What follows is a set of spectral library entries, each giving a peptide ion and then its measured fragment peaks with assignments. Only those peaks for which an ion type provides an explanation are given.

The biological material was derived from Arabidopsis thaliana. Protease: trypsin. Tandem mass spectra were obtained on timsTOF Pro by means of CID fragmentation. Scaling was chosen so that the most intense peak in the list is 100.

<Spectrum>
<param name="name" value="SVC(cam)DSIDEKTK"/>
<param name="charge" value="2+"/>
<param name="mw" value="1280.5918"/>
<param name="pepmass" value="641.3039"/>
<Mz>376.255 462.173 468.243 474.222 505.298 620.334 632.803 733.414 777.318 820.432 917.475 935.477 1034.449 1077.477 1078.484 1095.509 1135.516 1281.616</Mz>
<intensity>6 2 5 4 4 7 2 8 8 2 5 33 2 17 18 100 2 77</intensity>
<ion>"y3" "b4" "y8^2" "int DEKT" "y4" "y5" "precursor-NH3^2" "y6" "b7" "y7" "y8-H2O" "y8" "b9" "y9-H2O" "y9-NH3" "y9" "b10" "precursor"</ion>
</Spectrum>
ID confidence: 99%

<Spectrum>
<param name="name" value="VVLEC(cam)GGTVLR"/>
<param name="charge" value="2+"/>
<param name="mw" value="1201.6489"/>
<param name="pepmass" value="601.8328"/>
<Mz>288.208 312.232 387.284 471.300 502.771 545.345 762.406 891.444 1004.532</Mz>
<intensity>6 33 5 5 5 6 100 29 12</intensity>
<ion>"y2" "b3" "y3" "y4-NH3" "y9^2" "y5" "y7" "y8" "y9"</ion>
</Spectrum>
ID confidence: 99%

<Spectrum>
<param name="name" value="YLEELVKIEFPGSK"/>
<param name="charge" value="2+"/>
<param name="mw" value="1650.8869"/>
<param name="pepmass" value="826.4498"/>
<Mz>249.162 388.223 535.293 620.338 623.863 648.332 747.398 777.427 905.516 1375.765 1488.849 1651.914</Mz>
<intensity>2 4 3 2 3 9 2 4 3 5 4 100</intensity>
<ion>"a2" "y4" "y5" "a5" "y11^2" "b5" "b6" "y7" "y8" "y12" "y13" "precursor"</ion>
</Spectrum>
ID confidence: 99%

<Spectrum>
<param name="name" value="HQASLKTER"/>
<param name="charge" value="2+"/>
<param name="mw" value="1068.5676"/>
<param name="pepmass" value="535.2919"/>
<Mz>249.105 266.126 319.156 337.163 405.214 457.754 458.259 516.280 526.289 533.307 537.283 629.373 646.401 733.429 786.457 787.441 804.467 895.471 914.508 915.504 932.527 1069.588</Mz>
<intensity>1 6 6 2 3 4 5 2 6 7 1 2 4 12 3 3 49 2 4 15 33 100</intensity>
<ion>"b2-NH3" "b2" "b3-H2O" "b3" "y3" "y8-H2O^2" "y8-NH3^2" "y4-NH3" "precursor-H2O^2" "y4" "b5" "y5-NH3" "y5" "y6" "y7-H2O" "y7-NH3" "y7" "b8" "y8-H2O" "y8-NH3" "y8" "precursor"</ion>
</Spectrum>
ID confidence: 99%